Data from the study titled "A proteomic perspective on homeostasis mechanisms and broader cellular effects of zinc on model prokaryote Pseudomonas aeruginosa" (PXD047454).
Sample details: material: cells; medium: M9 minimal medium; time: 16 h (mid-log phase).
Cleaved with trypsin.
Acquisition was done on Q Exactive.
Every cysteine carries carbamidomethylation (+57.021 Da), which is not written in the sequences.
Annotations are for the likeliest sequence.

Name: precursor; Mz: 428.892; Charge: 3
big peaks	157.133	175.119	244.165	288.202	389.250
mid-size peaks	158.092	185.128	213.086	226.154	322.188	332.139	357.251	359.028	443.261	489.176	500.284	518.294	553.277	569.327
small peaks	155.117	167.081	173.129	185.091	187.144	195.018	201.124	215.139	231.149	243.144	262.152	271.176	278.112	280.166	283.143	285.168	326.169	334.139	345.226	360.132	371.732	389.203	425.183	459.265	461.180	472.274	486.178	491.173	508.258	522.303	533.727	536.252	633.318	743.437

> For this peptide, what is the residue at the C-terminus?
Lysine (K).

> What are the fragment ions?
244.165: y2 +PK, 357.251: y3 +L, 472.274: y4 +D, 569.327: y5 +P, 285.168: y5(2+), 243.144: b2 +KN, 553.277: b4 +YF, 226.154: y2-H2O, 536.252: b4-NH3, 326.169: internal-PDL, 425.183: internal-NYF

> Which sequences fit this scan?
KNYFYPDLPK
How sure: very high

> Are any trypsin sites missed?
1 in total, after K1.

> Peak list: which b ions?
b2 and b4.